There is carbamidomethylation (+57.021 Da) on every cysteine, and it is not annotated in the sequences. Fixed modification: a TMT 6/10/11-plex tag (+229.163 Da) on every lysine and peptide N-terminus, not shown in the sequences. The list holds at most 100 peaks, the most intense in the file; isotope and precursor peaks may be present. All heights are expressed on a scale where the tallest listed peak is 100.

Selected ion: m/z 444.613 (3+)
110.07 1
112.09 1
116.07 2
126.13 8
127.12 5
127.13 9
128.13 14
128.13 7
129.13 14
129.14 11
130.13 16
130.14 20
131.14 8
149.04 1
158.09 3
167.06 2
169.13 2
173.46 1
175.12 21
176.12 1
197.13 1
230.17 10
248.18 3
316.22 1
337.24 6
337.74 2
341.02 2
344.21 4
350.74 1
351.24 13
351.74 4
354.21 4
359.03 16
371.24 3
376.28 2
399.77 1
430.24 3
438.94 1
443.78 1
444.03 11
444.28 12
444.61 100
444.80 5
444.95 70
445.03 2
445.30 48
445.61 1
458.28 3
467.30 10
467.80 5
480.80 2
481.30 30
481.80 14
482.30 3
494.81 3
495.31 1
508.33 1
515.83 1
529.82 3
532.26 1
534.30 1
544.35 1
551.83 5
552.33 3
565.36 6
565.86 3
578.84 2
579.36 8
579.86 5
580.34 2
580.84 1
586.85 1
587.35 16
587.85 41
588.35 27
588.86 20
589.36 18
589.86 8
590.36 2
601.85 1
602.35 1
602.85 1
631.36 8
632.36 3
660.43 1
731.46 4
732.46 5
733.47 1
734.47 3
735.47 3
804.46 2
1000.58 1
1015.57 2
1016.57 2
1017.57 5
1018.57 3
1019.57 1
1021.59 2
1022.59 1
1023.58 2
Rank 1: NKPYPVR
Confidence in the match: 0.99
Modified residues: only the fixed ones
Chemical formula: C56[13C]8H104N14[15N]2O14
Theoretical neutral mass: 1330.8127 Da
Explained intensity: 55%
Bond coverage: 6 of 6
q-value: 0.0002
Source protein: Protein ERGIC-53 (LMAN1, P49257)
Protein positions: 196-202
Order taken from the database: none
Peaks accounted for:
precursor^3 444.61
precursor^3 isotope 444.95
b4^2 481.30
y1 175.12
reporter 130.14
reporter 130.13
reporter 129.13
b4^2 isotope 481.80
reporter 128.13
b2^2 351.24
reporter 129.14
whole tag 230.17
reporter 127.13
y5 631.36
reporter 131.14
b6^2 579.36
reporter 126.13
reporter 128.13
reporter 127.12
b6^2 isotope 579.86
y3-NH3 354.21
b2^2 isotope 351.74
b1 344.21
b5^2 529.82
y3 371.24
y6^2 494.81
y5 isotope 632.36
b4^2 2nd isotope 482.30
y1-NH3 158.09
y6^2 isotope 495.31
b3^2 399.77
precursor-NH3^3 438.94
R-NH3 immonium 112.09
y1 isotope 176.12
a1 316.22
y4 534.30

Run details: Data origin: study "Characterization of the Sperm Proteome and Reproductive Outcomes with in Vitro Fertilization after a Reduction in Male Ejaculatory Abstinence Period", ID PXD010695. organism=Homo sapiens. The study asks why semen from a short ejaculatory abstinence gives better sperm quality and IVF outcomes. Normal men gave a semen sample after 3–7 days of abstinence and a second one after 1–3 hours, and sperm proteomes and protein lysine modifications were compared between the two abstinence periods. The sample: material: sperm from semen; clinical group: normal. Protease used: trypsin. The peptide ions were fragmented by HCD; the mass spectrometer was Orbitrap Fusion.